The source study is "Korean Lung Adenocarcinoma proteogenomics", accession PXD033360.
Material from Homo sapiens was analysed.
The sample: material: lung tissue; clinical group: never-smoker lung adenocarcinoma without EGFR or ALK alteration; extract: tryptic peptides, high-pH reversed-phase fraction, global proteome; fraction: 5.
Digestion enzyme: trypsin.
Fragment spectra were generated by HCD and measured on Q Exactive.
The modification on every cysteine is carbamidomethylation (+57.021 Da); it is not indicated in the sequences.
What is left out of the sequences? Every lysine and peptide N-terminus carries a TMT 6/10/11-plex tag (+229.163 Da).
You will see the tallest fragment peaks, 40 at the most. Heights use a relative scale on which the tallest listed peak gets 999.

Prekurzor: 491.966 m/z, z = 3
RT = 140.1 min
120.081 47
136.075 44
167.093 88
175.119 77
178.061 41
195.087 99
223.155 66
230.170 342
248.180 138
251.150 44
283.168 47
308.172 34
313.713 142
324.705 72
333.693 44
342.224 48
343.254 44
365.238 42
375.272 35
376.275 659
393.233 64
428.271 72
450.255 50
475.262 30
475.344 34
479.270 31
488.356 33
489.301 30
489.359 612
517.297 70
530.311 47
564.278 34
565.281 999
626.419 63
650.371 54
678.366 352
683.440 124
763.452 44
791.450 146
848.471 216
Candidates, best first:
* YGDLLGHLK	99%
Elemental formula: C63[13C]8H114N14[15N]2O17; Matched intensity: 82%; Neutral mass: 1472.876 Da; Order not shown by the fragments: none
Assigned peaks: 376.275 y1 | 489.359 y2 | 626.419 y3 | 313.713 y3^2 | 683.440 y4 | 342.224 y4^2 | 393.233 b1 | 450.255 b2 | 565.281 b3 | 678.366 b4 | 791.450 b5 | 848.471 b6 | 365.238 a1 | 650.371 a4 | 763.452 a5 | 167.093 int(GH-28) | 195.087 int(GH) | 223.155 int(HL-28) | 251.150 int(HL) | 308.172 int(LGH) | 136.075 imm Y | 230.170 cleaved tag